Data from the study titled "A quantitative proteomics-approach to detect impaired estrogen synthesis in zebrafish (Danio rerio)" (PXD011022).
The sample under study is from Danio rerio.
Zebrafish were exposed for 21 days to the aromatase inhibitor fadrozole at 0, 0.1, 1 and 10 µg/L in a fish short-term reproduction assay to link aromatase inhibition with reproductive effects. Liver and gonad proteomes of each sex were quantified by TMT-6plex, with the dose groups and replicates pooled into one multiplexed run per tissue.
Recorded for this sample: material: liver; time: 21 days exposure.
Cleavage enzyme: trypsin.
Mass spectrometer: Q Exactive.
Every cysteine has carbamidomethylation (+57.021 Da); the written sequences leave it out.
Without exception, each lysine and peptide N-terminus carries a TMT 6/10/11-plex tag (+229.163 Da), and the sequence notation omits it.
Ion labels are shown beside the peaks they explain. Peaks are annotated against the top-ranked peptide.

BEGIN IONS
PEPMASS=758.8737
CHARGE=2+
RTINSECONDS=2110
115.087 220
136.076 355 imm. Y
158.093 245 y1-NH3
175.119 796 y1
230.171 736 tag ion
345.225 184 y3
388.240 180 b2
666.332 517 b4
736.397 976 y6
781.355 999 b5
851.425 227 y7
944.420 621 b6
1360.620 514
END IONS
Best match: GTYDDYVEGLR (confidence 99%)
PTMs: only the fixed ones
Elemental formula: C64[13C]4H102N15[15N]O23
Calculated mass: 1515.7408 Da
Backbone bonds with an ion: 6 of 10
Source protein: Fast skeletal muscle myosin light polypeptide 3 (mylz3, Q9I8U7)
Organism: Danio rerio
Order taken from the database: G1-T2, Y3-D4, V7-E8, G9-L10